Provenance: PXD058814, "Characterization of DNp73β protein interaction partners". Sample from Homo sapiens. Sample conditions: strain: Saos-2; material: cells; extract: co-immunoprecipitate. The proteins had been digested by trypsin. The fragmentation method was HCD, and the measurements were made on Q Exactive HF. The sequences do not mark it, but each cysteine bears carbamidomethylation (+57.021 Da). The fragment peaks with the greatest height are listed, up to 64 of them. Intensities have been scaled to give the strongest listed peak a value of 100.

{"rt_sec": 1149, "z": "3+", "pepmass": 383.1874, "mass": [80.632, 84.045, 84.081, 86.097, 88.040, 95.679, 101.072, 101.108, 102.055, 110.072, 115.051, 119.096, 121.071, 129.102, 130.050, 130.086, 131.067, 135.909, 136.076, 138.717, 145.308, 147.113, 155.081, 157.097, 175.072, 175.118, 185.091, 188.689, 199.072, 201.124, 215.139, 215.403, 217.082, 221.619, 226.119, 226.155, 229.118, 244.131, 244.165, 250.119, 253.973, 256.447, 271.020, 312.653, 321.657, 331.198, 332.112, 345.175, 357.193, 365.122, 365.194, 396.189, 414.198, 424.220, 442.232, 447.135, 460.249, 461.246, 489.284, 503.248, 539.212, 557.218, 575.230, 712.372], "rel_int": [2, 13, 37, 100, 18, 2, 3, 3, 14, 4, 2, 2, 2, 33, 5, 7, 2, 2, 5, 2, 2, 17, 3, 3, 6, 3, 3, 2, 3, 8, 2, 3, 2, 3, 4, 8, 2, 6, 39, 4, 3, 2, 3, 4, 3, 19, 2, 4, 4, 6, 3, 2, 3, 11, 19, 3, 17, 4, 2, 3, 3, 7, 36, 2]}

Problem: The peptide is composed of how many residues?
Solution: Residue count: 10.

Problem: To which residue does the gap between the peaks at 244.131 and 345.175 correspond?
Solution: The peaks are 101.044 apart, matching threonine (T) with residue mass 101.048.

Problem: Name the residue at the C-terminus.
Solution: Residue: lysine (K).

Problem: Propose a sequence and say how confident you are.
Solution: KDTDDIESPK
Probability correct: 99%
Runners-up: -

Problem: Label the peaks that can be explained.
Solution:
147.113,y_1 +K
244.165,y_2 +P
331.198,y_3 +S
244.131,b_2 +KD
345.175,b_3 +T
575.230,b_5 +DD
129.102,y_1-H2O
130.086,y_1-NH3
226.155,y_2-H2O
157.097,y_3-H2O^2+
442.232,y_4-H2O
221.619,y_4-H2O^2+
226.119,b_2-H2O
557.218,b_5-H2O
101.108,a_1
185.091,int(SP)
199.072,int(DT-H2O)
201.124,int(DI-CO)
217.082,int(DT)
229.118,int(DI)
447.135,int(DTDD)
84.045,imm E-H2O
84.081,imm K-NH3
86.097,imm L/I
88.040,imm D
102.055,imm E

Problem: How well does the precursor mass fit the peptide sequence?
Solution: The calculated value is m/z 383.1874, and the resulting error is -0.1 ppm.

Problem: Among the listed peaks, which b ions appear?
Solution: b2, b3 and b5.

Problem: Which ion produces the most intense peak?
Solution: mz=86.097; ion=imm L/I; description=the immonium ion of leucine or isoleucine